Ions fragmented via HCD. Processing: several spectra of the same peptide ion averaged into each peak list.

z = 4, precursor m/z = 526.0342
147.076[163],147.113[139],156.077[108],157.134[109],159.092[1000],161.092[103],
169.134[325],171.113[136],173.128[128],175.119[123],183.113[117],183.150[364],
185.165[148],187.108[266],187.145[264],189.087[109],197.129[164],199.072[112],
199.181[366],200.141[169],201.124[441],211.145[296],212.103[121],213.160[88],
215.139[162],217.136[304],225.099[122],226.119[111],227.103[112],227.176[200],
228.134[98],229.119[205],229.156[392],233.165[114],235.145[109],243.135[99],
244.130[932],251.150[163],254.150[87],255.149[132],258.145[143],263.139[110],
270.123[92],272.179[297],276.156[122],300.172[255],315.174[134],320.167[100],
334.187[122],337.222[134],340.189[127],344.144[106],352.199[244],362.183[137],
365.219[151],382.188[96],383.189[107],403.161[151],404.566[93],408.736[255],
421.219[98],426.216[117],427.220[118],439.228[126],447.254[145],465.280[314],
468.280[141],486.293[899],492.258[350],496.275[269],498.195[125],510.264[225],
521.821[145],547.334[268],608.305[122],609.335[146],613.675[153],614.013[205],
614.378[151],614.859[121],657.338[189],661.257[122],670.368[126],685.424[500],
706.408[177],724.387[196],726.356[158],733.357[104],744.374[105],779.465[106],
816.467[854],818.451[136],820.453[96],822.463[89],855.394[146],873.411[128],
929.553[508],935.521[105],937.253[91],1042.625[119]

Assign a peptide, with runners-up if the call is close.
TIHSAFSEWLIMAKPLEK, probability 99%

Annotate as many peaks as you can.
  147.11 y1+
  276.16 y2+
  486.29 y4+
  614.38 y5+
  685.42 y6+
  816.47 y7+
  408.74 y7++
  929.55 y8+
  465.28 y8++
  1042.63 y9+
  521.82 y9++
  614.86 y10++
  215.14 b2+
  352.20 b3+
  439.23 b4+
  510.26 b5+
  657.34 b6+
  744.37 b7+
  873.41 b8+
  609.34 b16+++
  258.15 y2-H2O+
  468.28 y4-H2O+
  670.37 y11-H2O++
  197.13 b2-H2O+
  334.19 b3-H2O+
  421.22 b4-H2O+
  492.26 b5-H2O+
  320.17 b6-H2O++
  726.36 b7-H2O+
  855.39 b8-H2O+
  187.15 a2+
  183.15 int PL-CO
  199.18 int LI-CO
  200.14 int AK
  211.15 int PL
  225.10 int HS
  227.18 int LI
  243.14 int LE
  251.15 int IH
  272.18 int WL-CO
  300.17 int WL
  340.19 int PLE
  403.16 int SEW
  159.09 immonium W

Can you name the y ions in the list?
y1, y2, y4, y5, y6, y7, y8, y9 and y10.

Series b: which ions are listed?
b2, b3, b4, b5, b6, b7, b8 and b16.